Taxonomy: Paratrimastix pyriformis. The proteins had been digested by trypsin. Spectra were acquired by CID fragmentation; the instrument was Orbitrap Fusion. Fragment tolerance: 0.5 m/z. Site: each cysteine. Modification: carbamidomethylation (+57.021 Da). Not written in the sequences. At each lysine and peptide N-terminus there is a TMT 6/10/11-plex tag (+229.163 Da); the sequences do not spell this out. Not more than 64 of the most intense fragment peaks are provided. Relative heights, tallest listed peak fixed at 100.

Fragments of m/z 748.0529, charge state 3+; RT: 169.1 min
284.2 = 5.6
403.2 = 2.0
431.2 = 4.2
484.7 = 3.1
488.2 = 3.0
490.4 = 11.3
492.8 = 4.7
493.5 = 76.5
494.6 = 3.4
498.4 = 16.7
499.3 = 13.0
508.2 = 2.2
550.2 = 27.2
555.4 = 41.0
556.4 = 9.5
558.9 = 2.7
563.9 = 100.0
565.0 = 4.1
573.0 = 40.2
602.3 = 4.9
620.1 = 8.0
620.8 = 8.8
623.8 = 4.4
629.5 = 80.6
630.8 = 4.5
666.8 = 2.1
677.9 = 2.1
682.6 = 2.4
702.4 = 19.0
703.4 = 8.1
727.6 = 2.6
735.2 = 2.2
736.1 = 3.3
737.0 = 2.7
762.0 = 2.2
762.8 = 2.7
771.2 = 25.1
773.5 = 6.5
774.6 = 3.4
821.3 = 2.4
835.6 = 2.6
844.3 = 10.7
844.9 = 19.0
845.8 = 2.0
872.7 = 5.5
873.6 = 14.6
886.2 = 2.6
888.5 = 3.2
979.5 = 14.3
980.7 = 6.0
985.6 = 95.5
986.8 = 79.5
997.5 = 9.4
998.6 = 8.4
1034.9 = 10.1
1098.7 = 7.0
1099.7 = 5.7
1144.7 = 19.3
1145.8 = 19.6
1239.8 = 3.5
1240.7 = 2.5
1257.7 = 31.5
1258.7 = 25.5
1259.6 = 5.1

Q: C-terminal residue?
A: Arginine [R].

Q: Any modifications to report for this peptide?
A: Negative.

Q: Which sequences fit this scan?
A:
1. MFSEDGTFLPDAFGPLLR: near certain

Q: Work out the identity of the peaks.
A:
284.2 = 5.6 [?]
403.2 = 2.0 [?]
431.2 = 4.2 [?]
484.7 = 3.1 [?]
488.2 = 3.0 [?]
490.4 = 11.3 [?]
492.8 = 4.7 [?]
493.5 = 76.5 [y9++]
494.6 = 3.4 [?]
498.4 = 16.7 [y4]
499.3 = 13.0 [?]
508.2 = 2.2 [b2]
550.2 = 27.2 [y10++]
555.4 = 41.0 [y5]
556.4 = 9.5 [y5 13C]
558.9 = 2.7 [?]
563.9 = 100.0 [?]
565.0 = 4.1 [?]
573.0 = 40.2 [b8++]
602.3 = 4.9 [?]
620.1 = 8.0 [?]
620.8 = 8.8 [?]
623.8 = 4.4 [?]
629.5 = 80.6 [b9++]
630.8 = 4.5 [?]
666.8 = 2.1 [?]
677.9 = 2.1 [b10++]
682.6 = 2.4 [?]
702.4 = 19.0 [y6]
703.4 = 8.1 [y6 13C]
727.6 = 2.6 [?]
735.2 = 2.2 [?]
736.1 = 3.3 [?]
737.0 = 2.7 [?]
762.0 = 2.2 [b12-H2O++]
762.8 = 2.7 [?]
771.2 = 25.1 [b12++]
773.5 = 6.5 [y7]
774.6 = 3.4 [y7 13C]
821.3 = 2.4 [b5-H2O]
835.6 = 2.6 [?]
844.3 = 10.7 [b13++]
844.9 = 19.0 [?]
845.8 = 2.0 [?]
872.7 = 5.5 [?]
873.6 = 14.6 [?]
886.2 = 2.6 [?]
888.5 = 3.2 [y8]
979.5 = 14.3 [b7-H2O]
980.7 = 6.0 [b7-H2O 13C]
985.6 = 95.5 [y9]
986.8 = 79.5 [?]
997.5 = 9.4 [b7]
998.6 = 8.4 [?]
1034.9 = 10.1 [b17++]
1098.7 = 7.0 [y10]
1099.7 = 5.7 [y10 13C]
1144.7 = 19.3 [b8]
1145.8 = 19.6 [?]
1239.8 = 3.5 [?]
1240.7 = 2.5 [?]
1257.7 = 31.5 [b9]
1258.7 = 25.5 [b9 13C]
1259.6 = 5.1 [?]

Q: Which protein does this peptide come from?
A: Signal peptidase complex subunit 2 (PAPYR_6265, A0ABQ8UFU5), residues 146 to 163.